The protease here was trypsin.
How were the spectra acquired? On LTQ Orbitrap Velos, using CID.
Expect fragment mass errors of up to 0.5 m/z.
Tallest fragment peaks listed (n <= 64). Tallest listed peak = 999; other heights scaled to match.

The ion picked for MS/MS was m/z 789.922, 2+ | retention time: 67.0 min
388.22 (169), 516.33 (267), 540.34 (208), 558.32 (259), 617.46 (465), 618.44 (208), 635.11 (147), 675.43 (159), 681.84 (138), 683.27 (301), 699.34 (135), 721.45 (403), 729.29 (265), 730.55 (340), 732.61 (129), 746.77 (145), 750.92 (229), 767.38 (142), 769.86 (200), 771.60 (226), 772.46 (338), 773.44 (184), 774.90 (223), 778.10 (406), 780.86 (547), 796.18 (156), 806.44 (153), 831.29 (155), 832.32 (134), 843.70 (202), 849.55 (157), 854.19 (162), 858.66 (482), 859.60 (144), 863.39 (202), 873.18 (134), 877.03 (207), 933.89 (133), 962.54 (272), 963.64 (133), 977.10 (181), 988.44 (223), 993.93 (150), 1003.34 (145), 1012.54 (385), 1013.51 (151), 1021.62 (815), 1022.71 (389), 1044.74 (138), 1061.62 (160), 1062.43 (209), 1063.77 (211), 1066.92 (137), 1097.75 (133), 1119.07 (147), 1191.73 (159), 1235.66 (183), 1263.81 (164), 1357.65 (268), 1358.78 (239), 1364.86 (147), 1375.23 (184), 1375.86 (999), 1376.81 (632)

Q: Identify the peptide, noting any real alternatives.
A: TLEDVYQLTQAIGK - 99%

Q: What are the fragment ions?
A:
m/z 388.22: y4
m/z 516.33: y5 +Q
m/z 617.46: y6 +T
m/z 730.55: y7 +L
m/z 858.66: y8 +Q
m/z 1021.62: y9 +Y
m/z 1235.66: y11 +DV
m/z 1364.86: y12 +E
m/z 683.27: y12++
m/z 558.32: b5
m/z 721.45: b6 +Y
m/z 849.55: b7 +Q
m/z 962.54: b8 +L
m/z 1063.77: b9 +T
m/z 1191.73: b10 +Q
m/z 1375.86: b12 +AI
m/z 540.34: b5-H2O
m/z 780.86: precursor-H2O++
m/z 859.60: y8 iso1
m/z 963.64: b8 iso1
m/z 1022.71: y9 iso1
m/z 1376.81: b12 iso1

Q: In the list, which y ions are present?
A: y4, y5, y6, y7, y8, y9, y11 and y12.

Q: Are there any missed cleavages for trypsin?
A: No site was missed.